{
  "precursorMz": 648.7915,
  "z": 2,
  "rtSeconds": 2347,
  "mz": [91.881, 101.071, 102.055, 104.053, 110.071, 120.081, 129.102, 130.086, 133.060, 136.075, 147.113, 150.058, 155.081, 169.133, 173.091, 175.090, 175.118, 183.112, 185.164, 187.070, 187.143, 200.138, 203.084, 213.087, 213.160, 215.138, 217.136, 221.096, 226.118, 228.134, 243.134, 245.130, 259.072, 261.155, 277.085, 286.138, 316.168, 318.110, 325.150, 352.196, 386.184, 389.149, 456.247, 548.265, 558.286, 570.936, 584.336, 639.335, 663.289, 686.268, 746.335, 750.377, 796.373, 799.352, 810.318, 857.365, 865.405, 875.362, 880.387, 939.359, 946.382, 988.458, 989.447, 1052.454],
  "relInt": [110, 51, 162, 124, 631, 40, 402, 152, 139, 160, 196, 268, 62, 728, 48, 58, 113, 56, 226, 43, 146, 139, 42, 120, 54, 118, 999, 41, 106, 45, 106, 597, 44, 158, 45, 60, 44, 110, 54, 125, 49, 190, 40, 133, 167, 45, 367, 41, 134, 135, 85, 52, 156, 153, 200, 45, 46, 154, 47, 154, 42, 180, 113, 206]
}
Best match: LMIEM(+15.99)DGTENK, 0.99
PTMs: oxidation on M5; Elemental formula: C52H89N13O21S2; Theoretical neutral mass: 1295.5737 Da; Intensity explained: 39%; Cleavages seen: 7 of 10; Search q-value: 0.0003; Species: Homo sapiens
Peak labels: 102.055 (imm E) | 104.053 (imm M) | 129.102 (y1-H2O) | 130.086 (y1-NH3) | 147.113 (y1) | 217.136 (a2) | 245.130 (b2) | 261.155 (y2) | 548.265 (y5) | 663.289 (y6) | 810.318 (y7) | 939.359 (y8) | 988.458 (y9-CH4SO) | 1052.454 (y9)

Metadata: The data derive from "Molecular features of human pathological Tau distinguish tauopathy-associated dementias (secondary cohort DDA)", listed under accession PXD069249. The sample was obtained from Homo sapiens. Sample details: material: brain tissue, Brodmann area 39; extract: sarkosyl-insoluble fraction; clinical group: corticobasal degeneration. Digestion protease: trypsin. Tandem mass spectra were obtained on Q Exactive HF by means of HCD fragmentation.